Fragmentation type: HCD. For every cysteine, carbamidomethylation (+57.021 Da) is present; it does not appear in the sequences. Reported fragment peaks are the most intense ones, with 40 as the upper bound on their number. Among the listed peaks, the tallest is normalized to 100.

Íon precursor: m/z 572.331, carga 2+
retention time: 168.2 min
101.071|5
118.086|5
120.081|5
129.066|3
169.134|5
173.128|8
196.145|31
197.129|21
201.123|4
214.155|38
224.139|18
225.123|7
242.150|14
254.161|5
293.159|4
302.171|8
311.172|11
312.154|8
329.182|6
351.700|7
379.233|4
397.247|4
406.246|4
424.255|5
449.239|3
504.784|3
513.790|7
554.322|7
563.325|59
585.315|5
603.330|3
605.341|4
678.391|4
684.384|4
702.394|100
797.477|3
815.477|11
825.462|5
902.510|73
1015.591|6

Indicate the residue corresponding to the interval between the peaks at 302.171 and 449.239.
Measured gap 147.068 versus residue mass 147.068: a match to phenylalanine (F).

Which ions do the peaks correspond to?
mz,ion
118.086,y1
302.171,y3
449.239,y4
605.341,y5
702.394,y6
351.700,y6^2
815.477,y7
902.510,y8
1015.591,y9
242.150,b2
329.182,b3
513.790,b9^2
684.384,y6-H2O
224.139,b2-H2O
225.123,b2-NH3
311.172,b3-H2O
312.154,b3-NH3
424.255,b4-H2O
678.391,b6-NH3
825.462,b7-NH3
504.784,b9-H2O^2
101.071,a1
214.155,a2
563.325,p-H2O^2
173.128,int(LS-CO)
201.123,int(LS)
254.161,int(PR)
585.315,int(PRFPS)
120.081,F immonium

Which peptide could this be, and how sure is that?
- QLSLPRFPSV	99%

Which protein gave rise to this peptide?
Proline-rich protein 4 (PRR4, Q16378), residues 101 to 110.

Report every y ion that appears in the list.
y1, y3, y4, y5, y6, y7, y8 and y9.

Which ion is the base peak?
Peak at m/z 702.394, assigned y6: the last 6 residues (PRFPSV), charge 1+.